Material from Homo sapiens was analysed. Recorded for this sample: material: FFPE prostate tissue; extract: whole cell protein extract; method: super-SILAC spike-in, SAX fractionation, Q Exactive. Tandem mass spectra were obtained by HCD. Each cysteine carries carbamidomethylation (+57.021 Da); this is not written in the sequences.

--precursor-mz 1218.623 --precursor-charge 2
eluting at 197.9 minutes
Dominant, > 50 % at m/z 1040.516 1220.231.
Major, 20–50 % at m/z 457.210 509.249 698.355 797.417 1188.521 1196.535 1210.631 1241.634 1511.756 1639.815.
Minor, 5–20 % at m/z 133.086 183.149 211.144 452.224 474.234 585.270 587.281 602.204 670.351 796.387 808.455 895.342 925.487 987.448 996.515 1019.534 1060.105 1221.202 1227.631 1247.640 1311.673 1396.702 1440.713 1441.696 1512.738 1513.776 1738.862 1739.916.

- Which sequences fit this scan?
  PIMDQLVGAAETGIPFSSLGPQAH
ID confidence: near certain

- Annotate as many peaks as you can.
  * 183.149 = a2
* 211.144 = b2
* 452.224 = y4
* 457.210 = b4
* 509.249 = y5
* 585.270 = b5
* 698.355 = b6
* 796.387 = y8
* 797.417 = b7
* 925.487 = b9
* 996.515 = b10
* 1040.516 = y10
* 1210.631 = y12
* 1311.673 = y13
* 1396.702 = b14
* 1440.713 = y14
* 1511.756 = y15
* 1639.815 = y17
* 1738.862 = y18